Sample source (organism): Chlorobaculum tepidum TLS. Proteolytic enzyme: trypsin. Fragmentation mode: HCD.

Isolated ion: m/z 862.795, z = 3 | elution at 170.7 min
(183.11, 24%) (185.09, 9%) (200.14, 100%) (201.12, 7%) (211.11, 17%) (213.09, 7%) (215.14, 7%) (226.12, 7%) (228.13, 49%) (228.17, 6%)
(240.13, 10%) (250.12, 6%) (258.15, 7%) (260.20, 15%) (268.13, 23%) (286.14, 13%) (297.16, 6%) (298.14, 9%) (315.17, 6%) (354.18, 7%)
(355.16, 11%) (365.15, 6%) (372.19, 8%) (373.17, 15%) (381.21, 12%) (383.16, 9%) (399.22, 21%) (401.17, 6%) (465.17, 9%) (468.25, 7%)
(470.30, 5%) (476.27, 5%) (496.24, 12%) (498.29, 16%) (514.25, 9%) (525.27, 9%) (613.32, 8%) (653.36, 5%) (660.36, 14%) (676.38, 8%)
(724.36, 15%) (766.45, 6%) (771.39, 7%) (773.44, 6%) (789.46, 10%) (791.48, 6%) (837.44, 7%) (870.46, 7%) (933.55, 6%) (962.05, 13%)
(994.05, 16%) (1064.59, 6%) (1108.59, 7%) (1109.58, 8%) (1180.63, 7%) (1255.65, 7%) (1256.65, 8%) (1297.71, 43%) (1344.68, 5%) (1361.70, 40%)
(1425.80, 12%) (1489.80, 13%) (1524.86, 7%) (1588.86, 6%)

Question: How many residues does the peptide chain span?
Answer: 24 residues.

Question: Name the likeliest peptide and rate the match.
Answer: NLSGIDPSTLVKPAENLITM(+15.99)TDIK
Match confidence: 99%
Lower-ranked matches: n/a

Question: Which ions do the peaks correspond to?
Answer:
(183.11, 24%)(internal LS-H2O) (185.09, 9%)(internal PS) (200.14, 100%)(a2) (201.12, 7%)(internal LS) (211.11, 17%)(b2-NH3) (213.09, 7%)(internal DP) (215.14, 7%)(internal TL) (226.12, 7%)(?) (228.13, 49%)(b2) (228.17, 6%)(internal VK)
(240.13, 10%)(internal LSG-H2O) (250.12, 6%)(?) (258.15, 7%)(internal LSG) (260.20, 15%)(y2) (268.13, 23%)(?) (286.14, 13%)(internal GID) (297.16, 6%)(b3-H2O) (298.14, 9%)(b3-NH3) (315.17, 6%)(b3) (354.18, 7%)(b4-H2O)
(355.16, 11%)(b4-NH3) (365.15, 6%)(?) (372.19, 8%)(b4) (373.17, 15%)(internal SGID) (381.21, 12%)(?) (383.16, 9%)(?) (399.22, 21%)(internal PSTL) (401.17, 6%)(internal DPST) (465.17, 9%)(internal TM(+15.99)TD) (468.25, 7%)(b5-NH3)
(470.30, 5%)(?) (476.27, 5%)(y4) (496.24, 12%)(?) (498.29, 16%)(internal PSTLV) (514.25, 9%)(?) (525.27, 9%)(internal PAENL) (613.32, 8%)(?) (653.36, 5%)(b13-NH3(2+)) (660.36, 14%)(y6-CH4SO) (676.38, 8%)(?)
(724.36, 15%)(y6) (766.45, 6%)(?) (771.39, 7%)(?) (773.44, 6%)(y7-CH4SO) (789.46, 10%)(?) (791.48, 6%)(?) (837.44, 7%)(y7) (870.46, 7%)(?) (933.55, 6%)(?) (962.05, 13%)(y18-CH4SO(2+))
(994.05, 16%)(y18(2+)) (1064.59, 6%)(y9) (1108.59, 7%)(?) (1109.58, 8%)(?) (1180.63, 7%)(?) (1255.65, 7%)(?) (1256.65, 8%)(?) (1297.71, 43%)(y12-CH4SO) (1344.68, 5%)(y12-NH3) (1361.70, 40%)(y12)
(1425.80, 12%)(y13-CH4SO) (1489.80, 13%)(y13) (1524.86, 7%)(y14-CH4SO) (1588.86, 6%)(y14)

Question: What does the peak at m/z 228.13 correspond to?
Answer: That peak, m/z 228.13, is b2: the first 2 residues (NL), charge 1+.

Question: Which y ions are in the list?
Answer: y2, y4, y6, y7, y9, y12, y13, y14 and y18.

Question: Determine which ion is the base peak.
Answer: The peak at m/z 200.14 is assigned to a2, which represents the first 2 residues (NL), charge 1+, minus CO.